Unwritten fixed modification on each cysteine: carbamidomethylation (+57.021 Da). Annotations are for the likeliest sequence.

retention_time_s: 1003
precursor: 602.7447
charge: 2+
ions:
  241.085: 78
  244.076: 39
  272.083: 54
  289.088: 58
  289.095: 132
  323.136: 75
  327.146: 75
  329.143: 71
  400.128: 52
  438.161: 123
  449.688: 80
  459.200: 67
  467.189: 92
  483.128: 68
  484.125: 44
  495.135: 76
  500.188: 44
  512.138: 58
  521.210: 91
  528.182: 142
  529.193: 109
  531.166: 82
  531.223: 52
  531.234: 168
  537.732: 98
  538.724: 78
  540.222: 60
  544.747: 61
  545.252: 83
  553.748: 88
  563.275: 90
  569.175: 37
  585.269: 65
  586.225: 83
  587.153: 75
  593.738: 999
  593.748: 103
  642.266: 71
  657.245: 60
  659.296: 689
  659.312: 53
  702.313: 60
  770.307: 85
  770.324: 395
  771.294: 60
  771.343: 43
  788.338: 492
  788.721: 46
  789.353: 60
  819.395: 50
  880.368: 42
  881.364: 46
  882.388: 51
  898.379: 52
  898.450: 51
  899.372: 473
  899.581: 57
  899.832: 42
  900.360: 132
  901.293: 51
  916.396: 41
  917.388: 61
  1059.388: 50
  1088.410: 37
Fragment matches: {"531.234": "y_3", "659.296": "y_5", "788.338": "y_6", "916.396": "y_7", "538.724": "y_8++", "289.095": "b_2", "642.266": "y_5-NH3", "770.324": "y_6-H2O", "898.379": "y_7-H2O", "899.372": "y_7-NH3", "1059.388": "y_8-NH3", "400.128": "b_3-NH3", "528.182": "b_4-H2O", "593.738": "parent-H2O++"}
Ranking:
1. QCQEGAY[+79.9663]LR (0.99)
Modified residues: phosphorylation on Y7 | Chemical formula: C46H74N15O19PS | Calculated monoisotopic mass: 1203.4744 Da | Precursor error: +0.4 ppm | From protein: Exocyst complex component 5 (EXOC5, O00471) | Residues: 235-243 | Organism: Homo sapiens | Neutral mass: 1203.475 Da | Residues whose order the peaks leave open: G5-A6, Y7-R9

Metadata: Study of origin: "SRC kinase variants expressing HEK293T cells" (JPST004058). The sample derives from Homo sapiens. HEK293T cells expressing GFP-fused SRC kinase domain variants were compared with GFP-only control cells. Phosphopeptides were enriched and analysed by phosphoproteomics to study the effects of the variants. The sample: strain: HEK293T; material: cell lysate; extract: TiO2 phosphopeptide enrichment. Digestion enzyme: trypsin.